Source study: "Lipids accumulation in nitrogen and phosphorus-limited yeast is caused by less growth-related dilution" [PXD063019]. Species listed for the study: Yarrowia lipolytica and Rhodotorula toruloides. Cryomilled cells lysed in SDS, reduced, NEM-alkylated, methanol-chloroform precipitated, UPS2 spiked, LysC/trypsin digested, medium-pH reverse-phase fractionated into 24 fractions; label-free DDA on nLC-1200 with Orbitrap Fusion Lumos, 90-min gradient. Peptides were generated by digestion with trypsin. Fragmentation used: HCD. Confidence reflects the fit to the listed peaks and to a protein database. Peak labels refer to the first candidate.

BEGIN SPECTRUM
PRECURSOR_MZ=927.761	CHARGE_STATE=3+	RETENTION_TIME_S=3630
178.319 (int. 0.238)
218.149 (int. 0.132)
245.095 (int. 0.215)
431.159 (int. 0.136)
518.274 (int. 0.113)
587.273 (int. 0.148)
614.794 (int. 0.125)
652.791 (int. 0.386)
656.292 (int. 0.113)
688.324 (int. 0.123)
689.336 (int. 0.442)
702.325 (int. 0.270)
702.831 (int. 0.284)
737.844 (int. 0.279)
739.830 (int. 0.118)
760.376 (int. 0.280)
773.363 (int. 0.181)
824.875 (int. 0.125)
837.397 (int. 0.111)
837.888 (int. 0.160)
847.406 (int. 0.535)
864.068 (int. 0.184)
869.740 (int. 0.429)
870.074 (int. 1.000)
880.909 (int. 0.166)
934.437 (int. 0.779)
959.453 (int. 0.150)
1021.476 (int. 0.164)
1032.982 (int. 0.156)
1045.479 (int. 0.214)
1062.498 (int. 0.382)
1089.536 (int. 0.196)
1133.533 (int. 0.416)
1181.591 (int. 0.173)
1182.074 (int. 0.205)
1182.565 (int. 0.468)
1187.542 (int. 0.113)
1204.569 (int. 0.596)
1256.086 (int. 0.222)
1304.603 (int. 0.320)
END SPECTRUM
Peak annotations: 218.149: y2, 245.095: int(PM(ox)), 431.159: int(PM(ox)GE), 518.274: y4, 689.336: y6, 739.830: b13++, 760.376: y7, 824.875: b15++, 847.406: y8, 869.740: y24+++, 870.074: y24+++ isotope, 880.909: y17++, 934.437: y9, 1021.476: b9, 1045.479: y10-NH3, 1062.498: y10, 1133.533: y11, 1182.074: y22++, 1182.565: y22++ isotope, 1187.542: y12-NH3, 1204.569: y12
Peptide: SSPM(ox)GELFRPDNMVAAQSSAGNNWAK
P(correct): 90%
Lower-ranked matches: -
Calculated mass: 2780.2646 Da
Explained intensity: 65%
Bonds covered: 13 of 25
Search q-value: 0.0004
Stretches of unproven order: P3-M4, G5-R9, P10-M13, G21-N22, N23-W24, A25-K26